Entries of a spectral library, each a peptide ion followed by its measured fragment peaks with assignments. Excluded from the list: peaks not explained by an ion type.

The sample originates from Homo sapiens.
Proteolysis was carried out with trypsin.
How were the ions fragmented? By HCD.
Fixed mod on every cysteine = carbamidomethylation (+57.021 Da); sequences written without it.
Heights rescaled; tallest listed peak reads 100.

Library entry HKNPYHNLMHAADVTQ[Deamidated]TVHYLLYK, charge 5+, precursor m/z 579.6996
110.072 93 imm(H)
129.103 42 y_1-H2O
130.087 23 y_1-NH3
136.077 69 imm(Y)
147.114 38 y_1
245.133 12 int. LM
266.162 11 b_2
310.179 22 y_2
312.152 12 b_5-NH3^2+
320.666 23 b_5^2+
389.196 46 b_6^2+
418.740 59 y_6^2+
424.876 96 b_10^3+
446.217 14 b_7^2+
448.555 91 b_11^3+
468.275 10 y_7^2+
472.235 56 b_12^3+
502.759 20 b_8^2+
510.577 47 b_13^3+
518.799 19 y_8^2+
536.348 15 y_4
568.283 65 b_9^2+
576.101 53 parent-H2O^5+
576.298 100 parent-NH3^5+
576.497 71 parent-NH3^5+ 13C
576.696 57 parent-NH3^5+ 13C2
576.897 39 parent-NH3^5+ 13C3
587.309 11 y_15^3+
587.646 13 y_15^3+ 13C
620.296 20 b_16^3+
633.846 30 y_10^2+
636.811 53 b_10^2+
640.322 10 b_5
653.981 12 b_17^3+
654.312 18 b_17^3+ 13C
683.383 21 y_11^2+
699.414 37 y_5
706.702 27 y_18^3+
740.895 72 y_12^2+
776.413 71 y_13^2+
787.051 12 b_20^3+
811.930 30 y_14^2+
824.741 31 b_21^3+
836.473 41 y_6
862.437 26 b_22^3+
Conf.: 0.95
Runners-up: HKNPYHNLMHAADVTQTVHYLLYK at M+1 (0.05)

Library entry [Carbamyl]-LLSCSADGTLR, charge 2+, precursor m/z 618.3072
129.102 71 a_1
133.043 9 imm(C(cam))
157.097 59 b_1
173.128 7 int. LS-CO
175.119 25 y_1
183.113 2 int. LS-H2O
201.123 10 int. LS
220.075 4 int. SC-CO
242.186 5 a_2
244.093 4 int. ADG
248.070 6 int. SC
270.181 28 b_2
271.176 5 y_2-NH3
288.203 6 y_2
339.203 5 b_3-H2O
351.181 5 y_7-H2O^2+
357.217 3 b_3
371.240 19 y_3-H2O
428.261 12 y_4-H2O
431.194 2 y_8-H2O^2+
446.271 54 y_4
531.255 4 y_10-H2O^2+
544.271 4 y_5-NH3
561.297 18 y_5
614.326 5 y_6-H2O
615.313 2 y_6-NH3
632.335 23 y_6
701.356 13 y_7-H2O
719.368 56 y_7
861.386 9 y_8-H2O
879.399 40 y_8
966.430 100 y_9
1061.499 9 b_10
1079.515 29 y_10
Conf.: 0.99

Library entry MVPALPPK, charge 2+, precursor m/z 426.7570
129.103 7 y_1-H2O
130.087 3 y_1-NH3
141.103 8 int. PA-CO
147.113 7 y_1
169.098 16 int. PA
195.114 1 int. PP
203.122 84 a_2
211.145 2 int. LP
226.156 2 y_2-H2O
231.117 13 b_2
244.167 13 y_2
282.182 9 int. PAL
311.701 76 y_6^2+
323.209 7 y_3-H2O
341.220 100 y_3
379.235 16 int. PALP
454.304 16 y_4
476.288 4 int. PALPP
525.342 13 y_5
622.395 64 y_6
721.464 2 y_7
Conf.: 0.99